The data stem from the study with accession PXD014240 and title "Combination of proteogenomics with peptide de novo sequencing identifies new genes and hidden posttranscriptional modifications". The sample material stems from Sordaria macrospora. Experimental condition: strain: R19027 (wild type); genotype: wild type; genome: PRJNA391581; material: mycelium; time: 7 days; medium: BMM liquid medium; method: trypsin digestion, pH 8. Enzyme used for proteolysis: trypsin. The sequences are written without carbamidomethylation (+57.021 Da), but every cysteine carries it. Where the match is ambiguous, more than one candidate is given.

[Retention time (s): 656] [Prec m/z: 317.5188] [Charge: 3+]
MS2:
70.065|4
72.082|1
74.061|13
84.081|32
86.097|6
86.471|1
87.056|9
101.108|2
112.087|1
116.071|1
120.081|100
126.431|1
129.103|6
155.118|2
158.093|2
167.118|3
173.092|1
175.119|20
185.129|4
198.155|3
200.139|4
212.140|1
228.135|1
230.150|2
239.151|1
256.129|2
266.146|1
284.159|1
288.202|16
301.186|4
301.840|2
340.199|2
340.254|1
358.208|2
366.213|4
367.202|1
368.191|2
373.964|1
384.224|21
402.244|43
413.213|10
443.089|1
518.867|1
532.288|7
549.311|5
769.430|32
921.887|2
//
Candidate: KTATFNLR
Est. probability: 99%
Next best: none found
PTMs: none
Chemical formula: C42H71N13O12
Calculated monoisotopic mass: 949.5345 Da
Precursor error: +0.1 ppm
Cleavages seen: 5 of 7
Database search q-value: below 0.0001
Source protein: Beta-glucosidase cel3A (SMACR_05638, A0A8S8ZIP8)
Taxon: Sordaria macrospora
Neutral mass: 949.535 Da
Residues whose order the peaks leave open: K1-T2, T4-F5
Annotated peaks: imm F at 120.08; y3 at 402.24; imm K-NH3 at 84.08; b4-H2O at 384.22; y1 at 175.12; y2 at 288.20; imm T at 74.06; imm N at 87.06; y4-NH3 at 532.29; imm L/I at 86.10; b5 at 549.31; internal NL-CO at 200.14; b3 at 301.19; y1-NH3 at 158.09; a1 at 101.11; b2 at 230.15; internal TA at 173.09; internal NL at 228.14; b3-NH3 at 284.16; b5-H2O^2 at 266.15; imm R-NH3 at 112.09; b2-H2O at 212.14